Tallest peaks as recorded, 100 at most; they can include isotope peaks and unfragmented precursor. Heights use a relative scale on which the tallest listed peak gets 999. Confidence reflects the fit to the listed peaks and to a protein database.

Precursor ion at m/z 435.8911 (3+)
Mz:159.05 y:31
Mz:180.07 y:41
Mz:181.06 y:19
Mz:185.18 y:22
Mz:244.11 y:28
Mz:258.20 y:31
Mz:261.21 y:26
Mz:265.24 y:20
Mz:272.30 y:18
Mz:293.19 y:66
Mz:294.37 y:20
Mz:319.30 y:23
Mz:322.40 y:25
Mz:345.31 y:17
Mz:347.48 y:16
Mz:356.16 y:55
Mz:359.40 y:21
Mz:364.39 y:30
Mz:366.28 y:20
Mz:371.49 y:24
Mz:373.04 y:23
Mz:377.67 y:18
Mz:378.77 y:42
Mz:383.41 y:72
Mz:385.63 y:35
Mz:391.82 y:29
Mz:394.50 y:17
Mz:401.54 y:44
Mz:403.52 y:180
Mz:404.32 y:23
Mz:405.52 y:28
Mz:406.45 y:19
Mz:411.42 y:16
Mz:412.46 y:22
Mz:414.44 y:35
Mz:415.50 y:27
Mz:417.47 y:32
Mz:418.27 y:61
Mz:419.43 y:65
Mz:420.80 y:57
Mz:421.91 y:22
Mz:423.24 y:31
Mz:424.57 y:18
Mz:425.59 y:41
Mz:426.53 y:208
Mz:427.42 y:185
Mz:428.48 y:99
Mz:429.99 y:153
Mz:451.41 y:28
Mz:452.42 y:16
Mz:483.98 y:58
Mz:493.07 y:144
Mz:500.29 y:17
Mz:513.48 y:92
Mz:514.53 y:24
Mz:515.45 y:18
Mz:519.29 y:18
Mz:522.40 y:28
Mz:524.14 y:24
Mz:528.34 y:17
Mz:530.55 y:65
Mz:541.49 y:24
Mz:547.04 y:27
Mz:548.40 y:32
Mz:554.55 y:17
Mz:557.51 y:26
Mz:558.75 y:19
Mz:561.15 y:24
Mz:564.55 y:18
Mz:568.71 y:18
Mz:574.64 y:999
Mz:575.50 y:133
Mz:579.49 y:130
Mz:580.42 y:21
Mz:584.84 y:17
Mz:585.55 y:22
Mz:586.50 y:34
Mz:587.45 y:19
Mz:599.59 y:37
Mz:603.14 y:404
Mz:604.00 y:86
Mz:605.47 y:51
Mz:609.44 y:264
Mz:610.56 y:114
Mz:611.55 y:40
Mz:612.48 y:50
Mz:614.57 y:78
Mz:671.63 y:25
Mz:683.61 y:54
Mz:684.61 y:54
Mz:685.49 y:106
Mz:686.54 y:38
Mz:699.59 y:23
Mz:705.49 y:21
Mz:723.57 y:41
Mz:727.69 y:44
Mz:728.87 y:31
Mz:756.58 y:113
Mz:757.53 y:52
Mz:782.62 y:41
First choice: TGYEIHGYLPR
Confidence in the match: 98%
Could also be: none
Modified residues: none
Molecular formula: C60H88N16O17
Calculated monoisotopic mass: 1304.6513 Da
Backbone bonds with an ion: 4 of 10
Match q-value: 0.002
Observed mass: 1304.651 Da
Order not fixed by the main ion series: E4-G7, Y8-R11
Ion assignments:
548.40 → y4
493.07 → y8++
574.64 → y9++
603.14 → y10++
159.05 → b2
429.99 → parent-H2O+++

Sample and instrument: Derived from Selaginella moellendorffii. Experimental condition: run type: fraction series; material: green tissue; extract: native protein extract, size exclusion chromatography; fraction: SEC fraction 04. Digest: trypsin. The mass spectrometer was Orbitrap Fusion Lumos. Expect fragment mass errors of up to 0.5 m/z.